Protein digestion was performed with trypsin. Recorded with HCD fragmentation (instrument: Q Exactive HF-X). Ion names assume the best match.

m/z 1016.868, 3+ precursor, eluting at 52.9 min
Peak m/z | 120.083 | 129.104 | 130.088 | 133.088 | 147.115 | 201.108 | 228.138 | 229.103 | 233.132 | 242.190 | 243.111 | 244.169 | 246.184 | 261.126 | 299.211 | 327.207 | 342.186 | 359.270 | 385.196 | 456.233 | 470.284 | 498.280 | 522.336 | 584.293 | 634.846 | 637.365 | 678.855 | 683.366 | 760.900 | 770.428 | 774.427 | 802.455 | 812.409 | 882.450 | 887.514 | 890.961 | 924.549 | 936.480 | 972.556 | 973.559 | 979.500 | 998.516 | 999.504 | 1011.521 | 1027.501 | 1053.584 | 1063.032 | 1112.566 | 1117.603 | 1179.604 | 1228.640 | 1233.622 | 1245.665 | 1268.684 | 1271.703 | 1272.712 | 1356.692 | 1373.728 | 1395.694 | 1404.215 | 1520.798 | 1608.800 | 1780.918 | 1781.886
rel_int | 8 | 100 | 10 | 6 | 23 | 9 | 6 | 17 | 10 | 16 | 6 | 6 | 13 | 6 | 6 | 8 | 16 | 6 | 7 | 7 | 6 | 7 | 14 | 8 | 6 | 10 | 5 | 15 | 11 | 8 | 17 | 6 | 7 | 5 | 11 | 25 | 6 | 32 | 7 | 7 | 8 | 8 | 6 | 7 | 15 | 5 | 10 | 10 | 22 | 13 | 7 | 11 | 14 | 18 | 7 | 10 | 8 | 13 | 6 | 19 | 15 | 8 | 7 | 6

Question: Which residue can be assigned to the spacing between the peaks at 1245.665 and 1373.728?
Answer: Difference 128.063, in line with glutamine (Q) (residue mass 128.059).

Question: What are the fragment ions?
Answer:
mz,ion
120.083,Imm-F
129.104,y1-H2O
130.088,y1-NH3
147.115,y1
201.108,PM-CO internal
229.103,PM internal
233.132,PY-CO internal
242.190,b2
243.111,NQ internal
246.184,y2
261.126,PY internal
359.270,y3
456.233,PMIN internal
470.284,b4
522.336,y4
584.293,PMINQ internal
634.846,b11^2
637.365,y5
678.855,y11-NH3^2
683.366,PMINQV internal
760.900,y12^2
774.427,y6
882.450,y14-NH3^2
887.514,y7
890.961,y14^2
924.549,b8
936.480,y23^3
998.516,y16^2
1053.584,b9
1063.032,y17^2
1112.566,y18^2
1117.603,y9
1228.640,y10-NH3
1233.622,y20^2
1245.665,y10
1268.684,b11
1356.692,y11-NH3
1373.728,y11
1395.694,y23-NH3^2
1404.215,y23^2
1520.798,y12
1780.918,y14

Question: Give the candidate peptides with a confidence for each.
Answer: IKPMINQVETNPYFQQTELHDYLVK (confidence 99%)
Apparently also in the isolation window: GIGVVSENVYSINDTIEPK (2+, m/z 1017.54): b3 228.138, y2 244.169, b4 327.207, y10 1179.604, y14 1608.800